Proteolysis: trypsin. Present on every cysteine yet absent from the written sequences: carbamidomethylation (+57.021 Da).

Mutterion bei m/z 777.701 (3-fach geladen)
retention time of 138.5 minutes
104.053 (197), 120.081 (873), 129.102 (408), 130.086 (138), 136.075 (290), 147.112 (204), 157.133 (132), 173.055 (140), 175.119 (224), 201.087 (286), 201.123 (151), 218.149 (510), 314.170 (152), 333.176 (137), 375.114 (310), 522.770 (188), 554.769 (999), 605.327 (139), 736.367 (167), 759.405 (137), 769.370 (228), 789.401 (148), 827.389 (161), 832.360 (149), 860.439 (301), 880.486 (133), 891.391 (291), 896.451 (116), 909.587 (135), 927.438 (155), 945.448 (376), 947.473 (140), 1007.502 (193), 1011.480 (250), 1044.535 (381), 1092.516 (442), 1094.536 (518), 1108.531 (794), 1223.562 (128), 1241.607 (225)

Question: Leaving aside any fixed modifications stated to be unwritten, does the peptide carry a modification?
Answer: Yes. Modification(s): deamidation on N13 and oxidation on M16.

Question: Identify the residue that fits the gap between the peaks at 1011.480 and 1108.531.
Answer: Gap: 97.051 | Match: proline (P) | Residue mass: 97.053

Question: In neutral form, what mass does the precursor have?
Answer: (m/z − 1.00728) × 3 = 2330.081 Da.

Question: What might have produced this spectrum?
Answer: DGSDITDKLFMPN[Deamidated]GFM[Oxidation]IVDAK
How sure: firm, 99%

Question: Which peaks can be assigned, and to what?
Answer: {"104.053": "Imm-M", "120.081": "Imm-F", "129.102": "y1-H2O", "130.086": "y1-NH3", "147.112": "y1", "173.055": "b2", "201.123": "y2-NH3", "218.149": "y2", "333.176": "y3", "375.114": "b4", "522.770": "y10-CH4SO^2+", "554.769": "y10^2+", "832.360": "b8", "896.451": "y8", "927.438": "b9-H2O", "945.448": "b9", "1011.480": "y9", "1044.535": "y10-CH4SO", "1092.516": "b10", "1108.531": "y10", "1223.562": "b11"}

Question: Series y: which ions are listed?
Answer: y1, y2, y3, y8, y9 and y10.